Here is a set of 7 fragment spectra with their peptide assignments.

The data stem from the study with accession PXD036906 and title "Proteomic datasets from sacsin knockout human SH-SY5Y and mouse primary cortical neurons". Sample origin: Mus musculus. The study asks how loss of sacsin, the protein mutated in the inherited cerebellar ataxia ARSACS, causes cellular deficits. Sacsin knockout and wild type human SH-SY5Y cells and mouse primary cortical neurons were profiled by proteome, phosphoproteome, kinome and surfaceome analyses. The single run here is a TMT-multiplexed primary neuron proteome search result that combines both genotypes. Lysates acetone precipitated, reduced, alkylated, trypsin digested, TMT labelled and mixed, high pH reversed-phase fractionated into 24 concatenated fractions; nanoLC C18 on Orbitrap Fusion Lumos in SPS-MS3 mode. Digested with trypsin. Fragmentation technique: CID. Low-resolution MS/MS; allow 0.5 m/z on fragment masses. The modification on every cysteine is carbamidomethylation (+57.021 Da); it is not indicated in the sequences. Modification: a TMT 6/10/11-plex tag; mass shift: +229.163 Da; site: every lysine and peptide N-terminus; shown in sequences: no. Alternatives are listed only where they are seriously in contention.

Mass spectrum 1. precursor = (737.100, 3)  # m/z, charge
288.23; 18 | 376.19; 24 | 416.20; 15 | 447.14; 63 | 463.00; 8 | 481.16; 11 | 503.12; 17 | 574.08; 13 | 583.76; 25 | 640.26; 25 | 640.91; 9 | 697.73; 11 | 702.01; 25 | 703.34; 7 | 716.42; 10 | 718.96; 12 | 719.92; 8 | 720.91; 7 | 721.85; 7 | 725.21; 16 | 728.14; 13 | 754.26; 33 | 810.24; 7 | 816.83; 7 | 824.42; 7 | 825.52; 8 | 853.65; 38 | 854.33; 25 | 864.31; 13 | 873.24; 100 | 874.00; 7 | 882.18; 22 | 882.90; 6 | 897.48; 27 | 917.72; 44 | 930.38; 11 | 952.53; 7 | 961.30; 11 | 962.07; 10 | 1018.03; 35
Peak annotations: 288.23 -> y(2) +LR, 416.20 -> y(3) +Q, 503.12 -> y(4) +S, 574.08 -> y(5) +A, 930.38 -> y(8) +DIQ, 583.76 -> b(9)++, 640.26 -> b(10)++ +L, 697.73 -> b(11)++ +D, 754.26 -> b(12)++ +I, 853.65 -> b(14)++ +QA, 961.30 -> b(16)++ +SQ, 1018.03 -> b(17)++ +L, 952.53 -> b(16)-H2O++, 897.48 -> b(15)++ or a(7)
Possible sequences:
#1 ALANNVLQLLDIQASQLR, 0.90

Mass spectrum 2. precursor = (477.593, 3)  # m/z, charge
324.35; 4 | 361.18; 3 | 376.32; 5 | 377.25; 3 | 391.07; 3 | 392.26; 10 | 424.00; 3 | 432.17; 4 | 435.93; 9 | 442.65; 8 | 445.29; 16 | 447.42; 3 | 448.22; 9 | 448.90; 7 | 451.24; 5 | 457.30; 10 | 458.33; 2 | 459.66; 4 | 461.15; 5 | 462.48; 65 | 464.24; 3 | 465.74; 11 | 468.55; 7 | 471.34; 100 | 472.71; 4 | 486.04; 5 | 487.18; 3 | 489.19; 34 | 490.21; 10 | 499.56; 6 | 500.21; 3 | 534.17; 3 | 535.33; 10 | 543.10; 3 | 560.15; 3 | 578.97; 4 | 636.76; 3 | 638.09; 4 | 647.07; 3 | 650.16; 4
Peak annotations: 361.18 -> y(3) +SVR, 432.17 -> y(4) +A, 489.19 -> y(5) +G, 560.15 -> y(6) +A, 461.15 -> b(3) +SGS, 392.26 -> b(6)++ +PPQ, 435.93 -> b(7)++ +S, 535.33 -> b(10)++ +AGA, 462.48 -> b(8)-H2O++, 490.21 -> y(5) 13C
Possible sequences:
#1 SGSPPQSAGASVR at M+1, 0.99

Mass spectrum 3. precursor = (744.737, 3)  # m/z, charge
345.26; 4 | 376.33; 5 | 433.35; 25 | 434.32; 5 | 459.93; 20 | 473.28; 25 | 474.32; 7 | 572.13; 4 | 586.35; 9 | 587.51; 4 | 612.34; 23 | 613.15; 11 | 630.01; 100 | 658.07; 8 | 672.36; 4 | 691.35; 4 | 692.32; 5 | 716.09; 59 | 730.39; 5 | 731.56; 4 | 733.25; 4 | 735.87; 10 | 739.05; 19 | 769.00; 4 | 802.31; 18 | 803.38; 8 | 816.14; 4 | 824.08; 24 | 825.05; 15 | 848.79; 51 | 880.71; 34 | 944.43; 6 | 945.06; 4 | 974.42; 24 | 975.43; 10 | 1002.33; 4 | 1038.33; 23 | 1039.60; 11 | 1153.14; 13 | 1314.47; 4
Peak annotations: 376.33 -> y(1) +K, 473.28 -> y(2) +P, 586.35 -> y(3) +L, 802.31 -> y(5) +SE, 974.42 -> y(7) +GD, 1314.47 -> y(10) +PQN[Deamidated], 944.43 -> y(13)++ +SKE, 345.26 -> b(1) +D, 459.93 -> b(4)++ +SKE, 630.01 -> b(7)++ +PQN[Deamidated], 716.09 -> b(9)++ +GD, 824.08 -> b(11)++ +SE, 880.71 -> b(12)++ +L, 739.05 -> precursor-H2O+++, 474.32 -> y(2) 13C, 587.51 -> y(3) 13C, 803.38 -> y(5) 13C, 975.43 -> y(7) 13C
Possible sequences:
#1 DSKEPQN[Deamidated]GDSELPK, 0.98

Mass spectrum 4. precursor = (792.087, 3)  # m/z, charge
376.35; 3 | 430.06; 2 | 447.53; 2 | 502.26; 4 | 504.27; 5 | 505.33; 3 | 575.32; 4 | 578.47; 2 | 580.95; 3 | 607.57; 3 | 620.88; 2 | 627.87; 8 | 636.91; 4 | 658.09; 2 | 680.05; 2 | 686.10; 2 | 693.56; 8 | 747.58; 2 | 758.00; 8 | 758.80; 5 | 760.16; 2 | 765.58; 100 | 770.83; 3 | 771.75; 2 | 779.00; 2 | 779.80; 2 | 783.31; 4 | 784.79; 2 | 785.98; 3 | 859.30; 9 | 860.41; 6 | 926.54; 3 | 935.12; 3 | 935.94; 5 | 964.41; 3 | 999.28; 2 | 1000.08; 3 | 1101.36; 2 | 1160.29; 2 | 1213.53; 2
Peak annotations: 376.35 -> y(1) +K, 504.27 -> y(3) +GA, 575.32 -> y(4) +A, 502.26 -> y(8)++, 1213.53 -> y(10) +PL, 607.57 -> y(10)++, 658.09 -> y(11)++ +T, 758.00 -> y(13)++ +AE, 760.16 -> b(5), 859.30 -> b(6) +V, 1160.29 -> b(9) +AET, 580.95 -> b(9)++, 926.54 -> b(16)-H2O++, 860.41 -> b(6) 13C
Possible sequences:
#1 SGPCEVAETPLPLSMAGAK at M+1, 0.99

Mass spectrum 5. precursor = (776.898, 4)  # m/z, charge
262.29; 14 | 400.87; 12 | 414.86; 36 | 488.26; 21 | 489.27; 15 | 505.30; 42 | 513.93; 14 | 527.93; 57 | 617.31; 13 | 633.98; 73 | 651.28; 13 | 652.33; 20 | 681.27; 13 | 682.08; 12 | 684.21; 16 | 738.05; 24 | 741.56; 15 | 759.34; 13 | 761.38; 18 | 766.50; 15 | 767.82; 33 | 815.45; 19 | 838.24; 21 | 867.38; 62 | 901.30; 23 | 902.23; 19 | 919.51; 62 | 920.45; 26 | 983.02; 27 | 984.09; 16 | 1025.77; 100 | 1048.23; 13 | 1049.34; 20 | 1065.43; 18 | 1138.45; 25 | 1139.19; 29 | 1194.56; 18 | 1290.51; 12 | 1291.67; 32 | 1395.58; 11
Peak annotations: 505.30 -> y(2) +EK, 617.31 -> y(8)++, 738.05 -> y(10)++ +IQ, 838.24 -> y(12)++ +EA, 919.51 -> y(13)++ +Y, 1025.77 -> y(15)++ +PD, 684.21 -> y(15)+++, 1138.45 -> y(17)++ +PE, 414.86 -> b(5)++, 527.93 -> b(7)++ +PE, 633.98 -> b(9)++ +PD, 815.45 -> b(12)++ +YEA, 867.38 -> b(20)+++, 488.26 -> y(2)-NH3, 681.27 -> y(9)++ or b(4)-H2O
Possible sequences:
#1 RPSEEPEPDYEAIQTLNREDEK at M+1, 0.90

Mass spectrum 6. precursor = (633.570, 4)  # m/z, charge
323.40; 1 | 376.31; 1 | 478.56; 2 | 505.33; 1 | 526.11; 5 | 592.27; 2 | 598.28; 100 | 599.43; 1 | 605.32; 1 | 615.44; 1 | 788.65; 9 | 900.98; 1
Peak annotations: 788.65 -> y(13)++, 526.11 -> y(13)+++, 505.33 -> b(2) +FQ
Possible sequences:
#1 FQQPPQPEGEEDASDGGRK at M+1, 0.90

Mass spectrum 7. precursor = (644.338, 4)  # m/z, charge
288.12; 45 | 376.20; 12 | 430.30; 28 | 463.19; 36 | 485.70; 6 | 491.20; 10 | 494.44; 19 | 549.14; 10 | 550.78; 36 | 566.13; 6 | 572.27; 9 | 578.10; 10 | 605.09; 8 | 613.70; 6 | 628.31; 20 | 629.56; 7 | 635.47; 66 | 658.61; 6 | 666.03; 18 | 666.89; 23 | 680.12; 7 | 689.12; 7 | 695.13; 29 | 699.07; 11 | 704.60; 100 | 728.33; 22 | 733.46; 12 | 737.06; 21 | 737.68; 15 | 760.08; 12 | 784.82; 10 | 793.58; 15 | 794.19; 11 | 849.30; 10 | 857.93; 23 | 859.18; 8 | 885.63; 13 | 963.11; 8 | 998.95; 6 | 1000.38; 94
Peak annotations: 376.20 -> y(1) +K, 491.20 -> y(2) +D, 578.10 -> y(3) +S, 1000.38 -> y(7), 629.56 -> y(9)++ +EE, 680.12 -> y(10)++ +T, 737.68 -> y(11)++ +N, 794.19 -> y(12)++ +I, 857.93 -> y(13)++ +Q, 572.27 -> y(13)+++, 549.14 -> b(3) +TAF, 859.18 -> b(6) +PNV, 430.30 -> b(6)++, 550.78 -> b(8)++ +QI, 658.61 -> b(10)++ +NT, 963.11 -> b(15)++, 998.95 -> b(16)++ +A, 728.33 -> y(11)-H2O++, 784.82 -> y(12)-H2O++, 628.31 -> b(4)-H2O
Possible sequences:
#1 TAFPNVQINTEEHVDASDK at M+1, 0.99